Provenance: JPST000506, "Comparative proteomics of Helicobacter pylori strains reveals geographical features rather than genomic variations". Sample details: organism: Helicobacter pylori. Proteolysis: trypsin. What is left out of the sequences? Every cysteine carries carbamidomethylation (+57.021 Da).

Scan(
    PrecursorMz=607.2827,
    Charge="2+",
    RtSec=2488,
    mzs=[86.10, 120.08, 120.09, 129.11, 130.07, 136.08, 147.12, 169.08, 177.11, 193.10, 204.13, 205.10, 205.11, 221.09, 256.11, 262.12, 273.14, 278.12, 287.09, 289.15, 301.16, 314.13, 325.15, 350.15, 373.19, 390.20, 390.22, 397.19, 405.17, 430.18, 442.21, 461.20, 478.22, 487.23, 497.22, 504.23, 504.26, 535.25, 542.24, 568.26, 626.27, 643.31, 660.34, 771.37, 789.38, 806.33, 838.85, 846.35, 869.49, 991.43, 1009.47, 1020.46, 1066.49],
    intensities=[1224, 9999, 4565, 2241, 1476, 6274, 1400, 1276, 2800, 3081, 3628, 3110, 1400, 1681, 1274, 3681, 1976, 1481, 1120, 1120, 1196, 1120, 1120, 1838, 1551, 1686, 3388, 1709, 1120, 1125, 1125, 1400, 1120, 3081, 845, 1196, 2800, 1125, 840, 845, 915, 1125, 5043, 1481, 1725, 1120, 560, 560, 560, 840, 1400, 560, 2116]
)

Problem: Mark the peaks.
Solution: 204.13 [y2 +GK], 390.22 [y3 +W], 504.26 [y4 +N], 660.34 [y6 +GV], 789.38 [y7 +E], 1009.47 [y9 +GY], 1066.49 [y10 +G], 205.10 [b2 +FG], 262.12 [b3 +G], 373.19 [y3-NH3], 487.23 [y4-NH3], 643.31 [y6-NH3], 771.37 [y7-H2O], 991.43 [y9-H2O], 806.33 [b8-H2O], 120.08 [a1], 177.11 [a2], 221.09 [internal-GY]

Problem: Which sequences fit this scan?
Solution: FGGYEGVNWGK, 0.99

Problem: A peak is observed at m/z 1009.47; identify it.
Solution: The signal at m/z 1009.47 is annotated y9: the last 9 residues (GYEGVNWGK), charge 1+.

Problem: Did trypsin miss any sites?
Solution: No missed cleavages.